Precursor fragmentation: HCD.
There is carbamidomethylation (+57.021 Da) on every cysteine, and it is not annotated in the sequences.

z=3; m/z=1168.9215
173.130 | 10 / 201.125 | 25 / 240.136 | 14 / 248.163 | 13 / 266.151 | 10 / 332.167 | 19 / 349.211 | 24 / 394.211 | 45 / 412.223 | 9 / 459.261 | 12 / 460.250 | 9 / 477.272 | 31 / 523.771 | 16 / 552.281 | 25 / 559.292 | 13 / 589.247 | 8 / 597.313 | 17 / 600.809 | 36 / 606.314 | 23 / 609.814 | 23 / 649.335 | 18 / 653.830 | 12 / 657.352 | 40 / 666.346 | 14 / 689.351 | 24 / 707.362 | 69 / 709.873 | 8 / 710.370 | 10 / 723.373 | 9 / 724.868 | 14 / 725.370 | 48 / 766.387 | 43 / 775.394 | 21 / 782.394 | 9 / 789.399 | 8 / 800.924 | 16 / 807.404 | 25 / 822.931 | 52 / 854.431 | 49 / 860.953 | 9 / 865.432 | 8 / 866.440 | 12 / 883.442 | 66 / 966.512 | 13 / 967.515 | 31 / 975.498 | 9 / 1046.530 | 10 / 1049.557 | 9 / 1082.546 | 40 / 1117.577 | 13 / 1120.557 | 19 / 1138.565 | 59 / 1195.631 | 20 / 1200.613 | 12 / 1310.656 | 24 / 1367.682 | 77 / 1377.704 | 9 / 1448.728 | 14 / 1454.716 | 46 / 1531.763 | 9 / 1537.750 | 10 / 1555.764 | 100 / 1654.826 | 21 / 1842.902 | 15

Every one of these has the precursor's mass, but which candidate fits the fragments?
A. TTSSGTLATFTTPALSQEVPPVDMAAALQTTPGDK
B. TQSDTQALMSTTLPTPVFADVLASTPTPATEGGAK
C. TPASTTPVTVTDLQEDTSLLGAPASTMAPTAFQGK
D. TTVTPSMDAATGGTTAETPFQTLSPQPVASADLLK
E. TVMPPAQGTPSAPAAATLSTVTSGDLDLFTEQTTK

E, sequence TVMPPAQGTPSAPAAATLSTVTSGDLDLFTEQTTK.

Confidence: confident, 99%
Annotated peaks:
y2 248.163
y3 349.211
y4 477.272
y5 606.314
y6 707.362
y7 854.431
y8 967.515
y9 1082.546
y10 1195.631
y11 1310.656
y12 1367.682
y13 1454.716
y14 1555.764
y15 1654.826
y17 1842.902
b2 201.125
b3 332.167
b6 597.313
b7 725.370
b8 782.394
b9 883.442
b12 1138.565
b15 1377.704
b16 1448.728
y4-H2O 459.261
y6-H2O 689.351
y14-H2O 1537.750
b9-H2O 865.432
b12-H2O 1120.557
b17-H2O 1531.763
a2 173.130
internal-APA 240.136
internal-PPA 266.151
internal-PPAQ 394.211
internal-PAAAT 412.223
internal-PPAQGT 552.281